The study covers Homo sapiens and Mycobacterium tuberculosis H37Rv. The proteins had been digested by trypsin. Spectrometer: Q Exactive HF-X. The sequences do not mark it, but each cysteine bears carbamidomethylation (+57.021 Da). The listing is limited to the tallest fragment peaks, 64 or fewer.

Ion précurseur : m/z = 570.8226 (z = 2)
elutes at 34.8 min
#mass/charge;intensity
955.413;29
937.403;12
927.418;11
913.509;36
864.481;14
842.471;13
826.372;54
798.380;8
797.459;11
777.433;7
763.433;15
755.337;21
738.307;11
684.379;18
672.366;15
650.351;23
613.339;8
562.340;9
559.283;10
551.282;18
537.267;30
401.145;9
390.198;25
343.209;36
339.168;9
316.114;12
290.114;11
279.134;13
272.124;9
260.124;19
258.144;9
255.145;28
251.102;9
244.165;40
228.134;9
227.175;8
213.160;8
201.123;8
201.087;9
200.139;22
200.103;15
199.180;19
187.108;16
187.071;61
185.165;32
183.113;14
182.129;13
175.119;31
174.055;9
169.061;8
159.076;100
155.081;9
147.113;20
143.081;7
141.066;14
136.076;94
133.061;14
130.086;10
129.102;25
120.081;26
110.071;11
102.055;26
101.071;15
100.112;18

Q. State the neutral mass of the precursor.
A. 1139.631 Da, calculated as (m/z − 1.00728) × 2.

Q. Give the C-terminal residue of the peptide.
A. Arginine, R.

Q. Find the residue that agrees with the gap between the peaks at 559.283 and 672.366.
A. Here the gap is 113.083, a match for leucine or isoleucine (L/I) with its residue mass of 113.084.

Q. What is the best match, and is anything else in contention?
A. QVAGLLTDPAR (0.99)

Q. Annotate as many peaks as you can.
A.
* 175.12 = y1 +R
* 343.21 = y3 +PA
* 559.28 = y5 +TD
* 672.37 = y6 +L
* 842.47 = y8 +GL
* 913.51 = y9 +A
* 228.13 = b2 +QV
* 339.17 = b4-17
* 101.07 = a1
* 200.14 = a2

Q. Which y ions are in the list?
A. y1, y3, y5, y6, y8 and y9.

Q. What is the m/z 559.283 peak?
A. m/z 559.283 is assigned as y5, that is, the last 5 residues (TDPAR), charge 1+.

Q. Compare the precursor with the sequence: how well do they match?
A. theoretical_mz=570.8222; error=+0.7 ppm.

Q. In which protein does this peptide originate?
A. UDP-N-acetylglucosamine--N-acetylmuramyl-(pentapeptide) pyrophosphoryl-undecaprenol N-acetylglucosamine transferase (murG, P9WJK9, Mycobacterium tuberculosis), residues 363 to 373.